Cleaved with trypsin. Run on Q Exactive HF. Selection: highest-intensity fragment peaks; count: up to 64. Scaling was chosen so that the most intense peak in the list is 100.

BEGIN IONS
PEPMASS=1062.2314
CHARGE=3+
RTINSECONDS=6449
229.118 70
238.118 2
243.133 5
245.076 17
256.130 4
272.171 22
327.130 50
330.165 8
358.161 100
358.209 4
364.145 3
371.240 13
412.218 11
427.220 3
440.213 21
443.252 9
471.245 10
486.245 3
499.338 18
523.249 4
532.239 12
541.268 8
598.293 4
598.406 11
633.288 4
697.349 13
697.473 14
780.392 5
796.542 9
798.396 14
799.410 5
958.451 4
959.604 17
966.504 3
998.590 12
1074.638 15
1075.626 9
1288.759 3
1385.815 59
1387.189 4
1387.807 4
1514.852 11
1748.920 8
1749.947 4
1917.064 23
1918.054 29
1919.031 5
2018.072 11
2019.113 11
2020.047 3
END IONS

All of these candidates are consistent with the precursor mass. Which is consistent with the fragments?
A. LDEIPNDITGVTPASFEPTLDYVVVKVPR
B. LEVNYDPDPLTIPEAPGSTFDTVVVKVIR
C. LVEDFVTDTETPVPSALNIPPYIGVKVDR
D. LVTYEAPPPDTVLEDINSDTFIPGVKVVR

Answer A: LDEIPNDITGVTPASFEPTLDYVVVKVPR. For the b and y ions, the match counts are 15 for A, 1 for B, 0 for C and 0 for D.

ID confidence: 99%
Peak labels: 229.118 is b2+; 238.118 is internal-PAS-H2O; 243.133 is internal-EI; 245.076 is internal-DE; 256.130 is internal-PAS; 272.171 is y2+; 327.130 is internal-PND; 330.165 is a3+; 358.161 is b3+; 371.240 is y3+; 427.220 is internal-PTLD; 440.213 is internal-IPND; 443.252 is a4+; 471.245 is b4+; 499.338 is y4+; 532.239 is internal-PASFE; 598.406 is y5+; 697.473 is y6+; 796.542 is y7+; 959.604 is y8+; 1074.638 is y9+; 1288.759 is y11+; 1385.815 is y12+; 1514.852 is y13+; 1917.064 is y17+; 1918.054 is y17+ isotope